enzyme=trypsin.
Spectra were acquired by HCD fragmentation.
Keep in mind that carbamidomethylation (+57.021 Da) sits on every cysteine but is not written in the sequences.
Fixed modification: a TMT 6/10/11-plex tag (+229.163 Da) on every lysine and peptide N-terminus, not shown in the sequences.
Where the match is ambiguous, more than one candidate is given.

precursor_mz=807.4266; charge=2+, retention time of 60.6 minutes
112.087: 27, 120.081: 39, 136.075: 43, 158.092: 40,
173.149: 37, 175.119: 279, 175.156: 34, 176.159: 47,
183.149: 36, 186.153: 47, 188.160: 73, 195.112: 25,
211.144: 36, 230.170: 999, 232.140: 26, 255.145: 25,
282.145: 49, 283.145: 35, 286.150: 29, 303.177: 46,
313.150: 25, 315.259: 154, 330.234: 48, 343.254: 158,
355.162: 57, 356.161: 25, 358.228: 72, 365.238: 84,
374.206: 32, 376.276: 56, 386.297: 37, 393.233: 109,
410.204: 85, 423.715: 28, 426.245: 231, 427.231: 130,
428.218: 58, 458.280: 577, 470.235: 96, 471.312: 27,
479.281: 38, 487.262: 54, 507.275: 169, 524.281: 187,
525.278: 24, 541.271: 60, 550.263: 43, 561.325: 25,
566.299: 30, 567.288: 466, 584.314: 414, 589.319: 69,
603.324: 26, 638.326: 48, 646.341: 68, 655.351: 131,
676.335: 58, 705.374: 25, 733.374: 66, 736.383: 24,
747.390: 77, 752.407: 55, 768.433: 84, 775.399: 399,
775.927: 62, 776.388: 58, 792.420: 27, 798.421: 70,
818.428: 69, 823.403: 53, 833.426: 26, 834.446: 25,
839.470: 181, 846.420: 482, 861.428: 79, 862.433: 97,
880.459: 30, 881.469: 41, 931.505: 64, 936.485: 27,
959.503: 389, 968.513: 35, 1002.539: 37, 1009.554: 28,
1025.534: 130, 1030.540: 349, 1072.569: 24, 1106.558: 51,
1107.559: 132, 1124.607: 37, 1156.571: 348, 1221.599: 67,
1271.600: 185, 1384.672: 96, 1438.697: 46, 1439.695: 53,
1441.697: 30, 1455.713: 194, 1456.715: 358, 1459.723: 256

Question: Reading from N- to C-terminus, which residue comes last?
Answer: Arginine, i.e. R.

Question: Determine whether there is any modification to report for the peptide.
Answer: Nope.

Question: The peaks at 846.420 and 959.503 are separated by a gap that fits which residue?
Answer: The gap equals 113.083 and corresponds to leucine or isoleucine (L/I), which has a residue mass of 113.084.

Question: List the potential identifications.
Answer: LDMGEALAPPSQR - very strong, 99%

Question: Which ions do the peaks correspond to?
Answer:
- imm R-NH3, 112.087
- y1-NH3, 158.092
- y1, 175.119
- internal PP, 195.112
- intact tag, 230.170
- internal PPS, 282.145
- y2-NH3, 286.150
- y2, 303.177
- internal PSQ, 313.150
- a1, 315.259
- b1, 343.254
- internal PPSQ, 410.204
- b2, 458.280
- y4-NH3, 470.235
- y4, 487.262
- a3, 561.325
- y5-H2O, 566.299
- y5-NH3, 567.288
- y5, 584.314
- b3, 589.319
- y6-NH3, 638.326
- b4, 646.341
- y6, 655.351
- y7, 768.433
- parent-H2O^2+, 798.421
- a6, 818.428
- y8, 839.470
- b6, 846.420
- a7, 931.505
- b7, 959.503
- y9, 968.513
- a8, 1002.539
- y10, 1025.534
- b8, 1030.540
- y11, 1156.571
- y12, 1271.600

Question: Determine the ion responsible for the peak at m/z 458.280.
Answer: What appears at m/z 458.280 is b2, namely the first 2 residues (LD), charge 1+.

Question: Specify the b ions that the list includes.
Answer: b1, b2, b3, b4, b6, b7 and b8.